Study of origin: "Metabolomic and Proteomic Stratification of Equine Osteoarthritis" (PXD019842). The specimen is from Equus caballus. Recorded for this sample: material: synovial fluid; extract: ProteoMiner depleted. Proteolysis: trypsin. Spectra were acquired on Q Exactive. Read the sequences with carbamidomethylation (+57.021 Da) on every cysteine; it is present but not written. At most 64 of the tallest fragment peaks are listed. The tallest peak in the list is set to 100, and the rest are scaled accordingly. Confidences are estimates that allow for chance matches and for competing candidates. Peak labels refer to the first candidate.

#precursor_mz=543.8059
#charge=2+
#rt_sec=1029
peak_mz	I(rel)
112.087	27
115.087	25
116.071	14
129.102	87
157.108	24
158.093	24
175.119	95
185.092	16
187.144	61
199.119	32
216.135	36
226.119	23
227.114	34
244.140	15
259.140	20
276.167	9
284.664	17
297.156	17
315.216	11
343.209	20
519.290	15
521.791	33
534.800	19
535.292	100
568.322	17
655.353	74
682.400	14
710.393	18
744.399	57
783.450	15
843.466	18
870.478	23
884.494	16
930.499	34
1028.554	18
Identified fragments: 175.119 [y1], 276.167 [y2], 519.290 [y5], 744.399 [y7], 843.466 [y8], 930.499 [y9], 244.140 [b2], 343.209 [b3], 568.322 [b5], 284.664 [b5²⁺], 710.393 [b7], 157.108 [y1-H2O], 158.093 [y1-NH3], 259.140 [y2-NH3], 227.114 [b2-NH3], 315.216 [a3], 682.400 [a7], 534.800 [prec-H2O²⁺], 535.292 [prec-NH3²⁺], 226.119 [int. PQ], 297.156 [int. PQA], 112.087 [immonium R-NH3]
Peptide: RSVPQAATTR, probability 0.99
Modified residues: none
Theoretical neutral mass: 1085.5942 Da
Precursor error: +2.8 ppm
Matched intensity: 58%
Bond coverage: 7 of 9
Protein: Carboxypeptidase N catalytic chain (CPN1, F6WZA8)
Location: 417-426
Protein's organism: Equus caballus